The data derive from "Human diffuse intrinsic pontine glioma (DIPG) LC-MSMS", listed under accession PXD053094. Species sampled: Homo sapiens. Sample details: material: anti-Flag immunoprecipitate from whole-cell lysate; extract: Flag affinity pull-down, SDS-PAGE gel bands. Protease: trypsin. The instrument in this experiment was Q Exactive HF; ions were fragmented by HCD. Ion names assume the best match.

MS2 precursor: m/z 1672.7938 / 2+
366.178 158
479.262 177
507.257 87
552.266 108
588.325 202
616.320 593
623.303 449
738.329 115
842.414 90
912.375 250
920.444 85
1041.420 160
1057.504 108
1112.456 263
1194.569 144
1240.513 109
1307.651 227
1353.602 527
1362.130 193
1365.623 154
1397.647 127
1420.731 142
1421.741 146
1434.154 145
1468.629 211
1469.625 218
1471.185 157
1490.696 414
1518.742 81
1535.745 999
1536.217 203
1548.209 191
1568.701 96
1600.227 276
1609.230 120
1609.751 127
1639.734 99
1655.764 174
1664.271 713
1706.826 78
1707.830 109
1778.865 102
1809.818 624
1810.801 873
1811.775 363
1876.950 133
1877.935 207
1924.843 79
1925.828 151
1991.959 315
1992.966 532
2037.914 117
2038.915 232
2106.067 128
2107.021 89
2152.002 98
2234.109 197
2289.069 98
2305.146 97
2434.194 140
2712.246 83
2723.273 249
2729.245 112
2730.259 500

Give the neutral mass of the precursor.
3343.573 Da, i.e. (m/z − 1.00728) × 2.

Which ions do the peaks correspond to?
552.27 -> y4 | 623.30 -> y5 | 738.33 -> y6 | 912.38 -> y7 | 1041.42 -> y8 | 1112.46 -> y9 | 1240.51 -> y10 | 1353.60 -> y11 | 1468.63 -> y12 | 1809.82 -> y16 | 1924.84 -> y17 | 2037.91 -> y18 | 2729.25 -> y24 | 366.18 -> b3 | 479.26 -> b4 | 616.32 -> b5 | 842.41 -> b7 | 1057.50 -> b9 | 1194.57 -> b10 | 1307.65 -> b11 | 1420.73 -> b12 | 1535.75 -> b13 | 1706.83 -> b15 | 1876.95 -> b17 | 1991.96 -> b18 | 2712.25 -> y24-NH3 | 1518.74 -> b13-NH3 | 588.33 -> a5 | 1664.27 -> p-NH3++ | 1421.74 -> b12 M+1 | 1469.63 -> y12 M+1 | 1707.83 -> b15 M+1 | 1992.97 -> b18 M+1 | 2038.92 -> y18 M+1

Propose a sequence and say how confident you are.
1. HIDIHPENTHILDGNAVDLQAEC(+71.04)DAFEEK | 0.90

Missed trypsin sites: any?
Count: 0.